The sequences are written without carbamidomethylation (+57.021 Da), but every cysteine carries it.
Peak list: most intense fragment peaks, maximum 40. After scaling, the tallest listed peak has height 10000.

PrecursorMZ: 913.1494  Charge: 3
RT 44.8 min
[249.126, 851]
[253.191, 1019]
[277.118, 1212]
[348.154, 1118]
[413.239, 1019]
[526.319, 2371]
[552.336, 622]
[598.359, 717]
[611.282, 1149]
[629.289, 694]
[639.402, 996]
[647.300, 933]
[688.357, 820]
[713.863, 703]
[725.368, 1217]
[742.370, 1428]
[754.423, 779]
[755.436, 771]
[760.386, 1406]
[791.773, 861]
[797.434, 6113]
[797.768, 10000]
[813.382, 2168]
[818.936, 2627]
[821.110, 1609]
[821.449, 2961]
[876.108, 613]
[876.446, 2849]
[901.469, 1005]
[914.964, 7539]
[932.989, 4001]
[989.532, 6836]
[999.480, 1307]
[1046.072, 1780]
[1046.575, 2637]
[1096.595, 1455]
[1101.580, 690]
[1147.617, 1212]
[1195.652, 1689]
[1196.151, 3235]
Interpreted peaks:
813.38,y7
999.48,y9 +SV
713.86,y13++
818.94,y15++ +PI
876.45,y16++ +D
932.99,y17++ +I
989.53,y18++ +I
1046.07,y19++ +I
1096.60,y20++ +T
1195.65,y22++ +PT
797.43,y22+++
821.11,y23+++ +A
277.12,b2 +EF
348.15,b3 +A
647.30,b6 +PTT
760.39,b7 +I
1101.58,b10 +IID
629.29,b6-H2O
742.37,b7-H2O
249.13,a2
413.24,int(PTTI)
526.32,int(PTTII)
639.40,int(PTTIII)
797.77,y22+++ iso1
821.45,y23+++ iso1
1046.58,y19++ iso1
1196.15,y22++ iso1
Rank 1: EFAPTTIIIDPISNLISVGSEHEVR, very likely, 90%
Formula: C122H197N31O40
Calculated monoisotopic mass: 2736.4334 Da
Explained intensity: 78%
Bond coverage: 11 of 24
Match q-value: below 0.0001

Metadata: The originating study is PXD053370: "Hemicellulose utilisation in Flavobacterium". The analysed material came from Flavobacterium sp. F52. Recorded for this sample: strain: DSM2064 (UW101); material: whole cells; medium: minimal A medium with xyloglucan. Digestion of the proteins employed trypsin. Run on Orbitrap Fusion.